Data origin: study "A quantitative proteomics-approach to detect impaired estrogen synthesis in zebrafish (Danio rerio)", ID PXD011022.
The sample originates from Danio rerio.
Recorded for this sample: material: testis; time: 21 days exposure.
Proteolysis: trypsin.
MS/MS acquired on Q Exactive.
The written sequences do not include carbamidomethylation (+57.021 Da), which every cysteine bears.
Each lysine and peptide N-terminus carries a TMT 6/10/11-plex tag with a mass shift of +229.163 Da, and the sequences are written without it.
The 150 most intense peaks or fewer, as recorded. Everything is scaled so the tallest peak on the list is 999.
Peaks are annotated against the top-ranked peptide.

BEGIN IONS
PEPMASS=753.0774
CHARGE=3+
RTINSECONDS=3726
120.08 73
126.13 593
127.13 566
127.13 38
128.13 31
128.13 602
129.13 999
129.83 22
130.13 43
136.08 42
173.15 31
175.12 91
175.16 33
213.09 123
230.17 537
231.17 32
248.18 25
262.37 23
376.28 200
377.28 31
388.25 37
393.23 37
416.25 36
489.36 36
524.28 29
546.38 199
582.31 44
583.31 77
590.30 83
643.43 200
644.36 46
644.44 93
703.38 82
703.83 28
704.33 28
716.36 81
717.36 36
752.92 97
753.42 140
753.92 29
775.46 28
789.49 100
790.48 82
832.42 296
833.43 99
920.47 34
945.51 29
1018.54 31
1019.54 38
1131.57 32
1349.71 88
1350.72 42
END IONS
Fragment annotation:
126.13: tag reporter
127.13: tag reporter
127.13: tag reporter
128.13: tag reporter
128.13: tag reporter
129.13: tag reporter
130.13: tag reporter
230.17: whole tag
231.17: whole tag isotope
376.28: y1
377.28: y1 isotope
489.36: y2
546.38: y3
590.30: b4
643.43: y4
644.44: y4 isotope
703.38: b5
832.42: b6
833.43: b6 isotope
945.51: b7
1131.57: b9
Sequence: SEGSLELADASPDLPGLK [confident, 99%]
PTMs: only the fixed ones; Formula: C93[13C]8H167N21[15N]2O34; Calculated mass: 2256.2255 Da; Precursor error: -6.7 ppm; Share of listed intensity explained: 74%; From protein: tRNA (cytosine(34)-C(5))-methyltransferase (nsun2, A5PMI3); Taxon: Danio rerio; Precursor neutral mass: 2256.210 Da; Order not shown by the fragments: S1-S4, A8-D9, A10-L14